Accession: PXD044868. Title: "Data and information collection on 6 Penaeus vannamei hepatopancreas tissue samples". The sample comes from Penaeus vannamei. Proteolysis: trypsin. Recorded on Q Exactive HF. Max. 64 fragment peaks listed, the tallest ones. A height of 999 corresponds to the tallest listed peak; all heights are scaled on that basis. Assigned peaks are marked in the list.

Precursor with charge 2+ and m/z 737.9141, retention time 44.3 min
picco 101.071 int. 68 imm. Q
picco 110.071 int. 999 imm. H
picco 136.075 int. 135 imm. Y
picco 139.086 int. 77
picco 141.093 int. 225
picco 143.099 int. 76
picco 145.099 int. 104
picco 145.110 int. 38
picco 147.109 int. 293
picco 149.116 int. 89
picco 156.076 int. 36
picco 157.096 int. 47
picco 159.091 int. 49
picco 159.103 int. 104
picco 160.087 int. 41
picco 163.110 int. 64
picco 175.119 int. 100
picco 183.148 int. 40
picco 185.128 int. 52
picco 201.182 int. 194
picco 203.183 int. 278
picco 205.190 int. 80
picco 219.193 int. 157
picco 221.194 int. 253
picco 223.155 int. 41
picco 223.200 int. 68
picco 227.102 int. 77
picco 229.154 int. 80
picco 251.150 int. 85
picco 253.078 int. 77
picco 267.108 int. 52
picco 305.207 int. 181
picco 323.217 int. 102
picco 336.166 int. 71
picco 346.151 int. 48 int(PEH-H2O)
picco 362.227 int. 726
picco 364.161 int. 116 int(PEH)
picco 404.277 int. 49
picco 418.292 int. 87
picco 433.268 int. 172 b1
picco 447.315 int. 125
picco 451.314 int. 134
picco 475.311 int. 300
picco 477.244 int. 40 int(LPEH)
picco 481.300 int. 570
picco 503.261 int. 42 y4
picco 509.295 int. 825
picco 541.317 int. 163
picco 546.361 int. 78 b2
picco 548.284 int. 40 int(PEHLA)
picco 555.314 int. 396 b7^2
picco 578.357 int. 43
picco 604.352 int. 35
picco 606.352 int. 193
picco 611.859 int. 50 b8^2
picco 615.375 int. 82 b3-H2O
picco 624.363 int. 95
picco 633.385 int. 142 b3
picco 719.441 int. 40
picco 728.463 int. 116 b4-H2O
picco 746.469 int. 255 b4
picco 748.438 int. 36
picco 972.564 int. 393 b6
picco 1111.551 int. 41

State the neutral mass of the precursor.
With 1.00728 as the proton mass, (m/z − 1.00728) × 2 = 1473.814 Da.

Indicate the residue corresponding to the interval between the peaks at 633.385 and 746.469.
Observed 113.084, residue mass 113.084, matched to leucine or isoleucine (L/I).

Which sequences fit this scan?
(itraq8)-QLSLPEHLAY
Chance of being right: 99%

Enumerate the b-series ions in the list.
b1, b2, b3, b4, b6, b7 and b8.

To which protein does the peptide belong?
Riboflavin kinase (C7M84_024609, A0A3R7PCW0), residues 133 to 142.